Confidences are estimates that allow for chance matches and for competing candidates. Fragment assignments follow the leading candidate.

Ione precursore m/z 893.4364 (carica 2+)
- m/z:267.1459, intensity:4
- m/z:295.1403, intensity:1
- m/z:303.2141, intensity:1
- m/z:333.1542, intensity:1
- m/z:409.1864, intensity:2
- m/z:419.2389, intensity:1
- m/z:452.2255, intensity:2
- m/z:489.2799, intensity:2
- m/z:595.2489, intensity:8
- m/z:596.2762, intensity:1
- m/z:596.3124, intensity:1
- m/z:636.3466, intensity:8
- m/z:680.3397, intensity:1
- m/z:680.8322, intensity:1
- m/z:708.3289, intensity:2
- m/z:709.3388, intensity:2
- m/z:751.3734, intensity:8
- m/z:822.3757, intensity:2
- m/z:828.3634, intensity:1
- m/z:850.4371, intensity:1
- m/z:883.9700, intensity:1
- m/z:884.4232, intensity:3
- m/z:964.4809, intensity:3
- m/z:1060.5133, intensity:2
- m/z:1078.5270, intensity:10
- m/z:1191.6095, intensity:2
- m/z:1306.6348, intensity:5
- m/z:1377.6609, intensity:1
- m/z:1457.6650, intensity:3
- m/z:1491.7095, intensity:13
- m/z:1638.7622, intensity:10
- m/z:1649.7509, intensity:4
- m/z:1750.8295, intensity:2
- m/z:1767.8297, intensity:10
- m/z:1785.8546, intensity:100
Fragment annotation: 267.15 = a2, 295.14 = b2, 303.21 = y2, 333.15 = internal-FNA, 409.19 = b3, 489.28 = y4, 595.25 = b5, 596.31 = y10++, 636.35 = y5, 680.34 = y12-H2O++, 680.83 = y12-NH3++, 708.33 = b6, 751.37 = y6, 822.38 = b7, 850.44 = y7, 884.42 = precursor-H2O++, 964.48 = y8, 1060.51 = y9-H2O, 1078.53 = y9, 1191.61 = y10, 1306.63 = y11, 1377.66 = y12, 1491.71 = y13, 1638.76 = y14, 1785.85 = precursor
Rank 1: FFNADINNVDFADRK
Probability correct: 0.99
PTMs: none
Precursor error: +5.6 ppm
Share of listed intensity explained: 88%
Precursor neutral mass: 1784.858 Da
Order not fixed by the main ion series: A12-D13, R14-K15

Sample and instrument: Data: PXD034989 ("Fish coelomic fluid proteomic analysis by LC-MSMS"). Protease: trypsin. The instrument was timsTOF Pro.